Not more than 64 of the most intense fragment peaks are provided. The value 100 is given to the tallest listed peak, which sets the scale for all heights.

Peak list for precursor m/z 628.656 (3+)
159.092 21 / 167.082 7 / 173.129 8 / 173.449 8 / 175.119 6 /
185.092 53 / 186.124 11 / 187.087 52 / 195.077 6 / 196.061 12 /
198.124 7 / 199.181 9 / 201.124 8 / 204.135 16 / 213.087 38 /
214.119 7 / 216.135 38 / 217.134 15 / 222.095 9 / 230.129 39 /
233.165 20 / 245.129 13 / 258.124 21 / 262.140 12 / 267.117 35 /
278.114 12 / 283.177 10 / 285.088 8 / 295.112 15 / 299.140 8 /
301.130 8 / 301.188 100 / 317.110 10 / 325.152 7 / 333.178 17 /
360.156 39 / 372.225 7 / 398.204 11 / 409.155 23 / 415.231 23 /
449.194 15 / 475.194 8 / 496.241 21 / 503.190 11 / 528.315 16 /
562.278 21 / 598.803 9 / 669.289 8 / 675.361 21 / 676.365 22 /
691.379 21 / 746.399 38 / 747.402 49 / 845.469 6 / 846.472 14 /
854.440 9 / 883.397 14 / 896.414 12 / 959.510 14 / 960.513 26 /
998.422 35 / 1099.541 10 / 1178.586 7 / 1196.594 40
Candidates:
1. DPFISKPSGTYYLNPGK (secure, 99%)
Formula: C88H130N20O26
Intensity explained: 35%
Bonds covered: 10 of 16
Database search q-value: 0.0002
Protein's organism: Fusobacterium nucleatum
Precursor neutral mass: 1882.946 Da
Assigned peaks:
a2: 185.09
y2-H2O: 186.12
b2-H2O: 195.08
y2: 204.14
b2: 213.09
y3-H2O: 283.18
y3: 301.19
b3: 360.16
y4-NH3: 398.20
y4: 415.23
y5: 528.32
y11^2: 598.80
internal-PSGTYY: 669.29
y6: 691.38
y7: 854.44
y10: 1099.54
y11-H2O: 1178.59
y11: 1196.59
Likely also present: MYNVAIIGC[+57.0215]GR/2 at m/z 627.31, with y1 175.12, b2 295.11, b3 409.16, y4 449.19, y5 562.28, y6 675.36, y7 746.40, y8 845.47, y9 959.51

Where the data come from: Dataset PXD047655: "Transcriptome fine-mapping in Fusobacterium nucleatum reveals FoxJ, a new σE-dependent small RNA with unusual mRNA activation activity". Material from Fusobacterium nucleatum subsp. nucleatum ATCC 23726 was analysed. Recorded for this sample: strain: ATCC 23726; material: cells; genome: NZ_CP028109.1. Cleavage enzyme: trypsin. Acquired on Orbitrap Fusion with HCD.